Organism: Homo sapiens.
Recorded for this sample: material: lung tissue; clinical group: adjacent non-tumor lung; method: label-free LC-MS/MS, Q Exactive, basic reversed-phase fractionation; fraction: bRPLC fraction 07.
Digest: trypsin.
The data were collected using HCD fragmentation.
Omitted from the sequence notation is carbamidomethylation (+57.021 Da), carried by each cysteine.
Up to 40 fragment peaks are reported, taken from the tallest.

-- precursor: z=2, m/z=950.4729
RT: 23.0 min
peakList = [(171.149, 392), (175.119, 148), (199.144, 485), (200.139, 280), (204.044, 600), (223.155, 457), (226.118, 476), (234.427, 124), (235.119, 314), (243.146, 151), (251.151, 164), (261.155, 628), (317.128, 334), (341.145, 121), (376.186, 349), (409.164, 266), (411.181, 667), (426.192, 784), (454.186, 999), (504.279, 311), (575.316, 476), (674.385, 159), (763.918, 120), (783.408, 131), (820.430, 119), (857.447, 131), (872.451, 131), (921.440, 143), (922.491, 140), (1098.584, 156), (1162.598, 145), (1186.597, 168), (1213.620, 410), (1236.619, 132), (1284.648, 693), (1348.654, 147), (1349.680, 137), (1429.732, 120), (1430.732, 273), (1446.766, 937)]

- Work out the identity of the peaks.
  y2 +NK (261.155); y3 +D (376.186); y4 +K (504.279); y5 +A (575.316); y6 +V (674.385); y8 +TF (922.491); y11 +ANE (1236.619); y13 +PL (1446.766); b1 +(+43.01)-C (204.044); b2 +L (317.128); b3 +H (454.186); y2-H2O (243.146); y13-NH3 (1429.732); y14-H2O²⁺ (783.408); a3 (426.192); internal-AK (200.139); internal-LH-CO (223.155); internal-HP (235.119); internal-LH (251.151)

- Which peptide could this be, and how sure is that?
  (+43.01)-CLHPLANETFVAKDNK
Match probability: 0.99

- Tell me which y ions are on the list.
  y2, y3, y4, y5, y6, y8, y11 and y13.

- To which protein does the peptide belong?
  Four and a half LIM domains protein 1 (FHL1, Q13642), residues 71 to 86.